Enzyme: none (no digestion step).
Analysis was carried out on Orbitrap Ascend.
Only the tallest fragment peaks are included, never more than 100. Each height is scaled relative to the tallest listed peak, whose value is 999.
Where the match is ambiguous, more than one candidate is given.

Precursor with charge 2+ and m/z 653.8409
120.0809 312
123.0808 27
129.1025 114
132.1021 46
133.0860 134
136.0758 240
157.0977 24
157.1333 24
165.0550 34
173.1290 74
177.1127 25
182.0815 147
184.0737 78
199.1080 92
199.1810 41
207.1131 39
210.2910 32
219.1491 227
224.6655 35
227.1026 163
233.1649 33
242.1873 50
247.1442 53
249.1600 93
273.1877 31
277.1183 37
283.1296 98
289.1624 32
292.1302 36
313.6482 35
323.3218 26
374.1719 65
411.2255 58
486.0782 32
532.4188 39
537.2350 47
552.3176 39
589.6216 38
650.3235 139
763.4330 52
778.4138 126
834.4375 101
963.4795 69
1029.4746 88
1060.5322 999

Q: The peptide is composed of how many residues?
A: 10 residues long.

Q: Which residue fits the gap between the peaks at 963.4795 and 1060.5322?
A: A residue mass of 97.0528, that of proline (P), matches the observed gap of 97.0527.

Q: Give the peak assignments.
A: 182.0815 = y1 | 283.1296 = y2 | 411.2255 = y3 | 834.4375 = y6 | 963.4795 = y7 | 1060.5322 = y8 | 247.1442 = b2 | 219.1491 = a2 | 199.1080 = int. PE-CO | 227.1026 = int. PE | 242.1873 = int. LK | 277.1183 = int. EF | 374.1719 = int. FPE | 537.2350 = int. PEFY | 552.3176 = int. FYLK | 650.3235 = int. PEFYL | 778.4138 = int. PEFYLK | 120.0809 = F immonium | 136.0758 = Y immonium

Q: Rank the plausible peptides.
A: {"VFPEFYLKTY": "99%"}